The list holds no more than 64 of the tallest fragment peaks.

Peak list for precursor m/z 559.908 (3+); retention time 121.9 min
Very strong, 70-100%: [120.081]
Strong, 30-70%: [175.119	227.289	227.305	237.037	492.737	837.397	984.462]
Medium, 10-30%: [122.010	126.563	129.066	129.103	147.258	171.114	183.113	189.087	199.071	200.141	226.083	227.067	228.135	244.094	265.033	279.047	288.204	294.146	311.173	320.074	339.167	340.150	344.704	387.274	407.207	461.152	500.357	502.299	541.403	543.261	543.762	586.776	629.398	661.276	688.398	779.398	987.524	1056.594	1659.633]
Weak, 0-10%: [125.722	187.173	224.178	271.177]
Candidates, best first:
1. ENLC[+45.9877]STFC[+45.9877]K[+58.0055]EVVR - likely, 75%
2. something unlisted - long shot, 25%
Measured neutral mass: 1676.702 Da
Peak annotations: 175.12 [y1], 502.30 [y4], 688.40 [y5], 344.70 [y5++], 837.40 [y6], 984.46 [y7], 492.74 [y7++], 543.26 [y8++], 586.78 [y9++], 661.28 [y10++], 244.09 [b2], 226.08 [b2-H2O], 227.07 [b2-NH3], 339.17 [b3-H2O], 340.15 [b3-NH3], 189.09 [int. ST], 200.14 [int. NL-CO], 228.14 [int. NL], 237.04 [int. C[+45.9877]S], 120.08 [imm(F)], 543.76 [y8++ M+1]

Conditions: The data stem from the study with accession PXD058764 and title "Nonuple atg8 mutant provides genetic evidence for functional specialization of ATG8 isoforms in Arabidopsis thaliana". Material from Arabidopsis thaliana was analysed. Experimental condition: strain: Col-0; material: seedlings, 7-day-old; extract: streptavidin pull-down of biotinylated proteins, on-bead trypsin digest. The digest was prepared with trypsin. The spectra come from Orbitrap Exploris 480, and fragmentation was by HCD.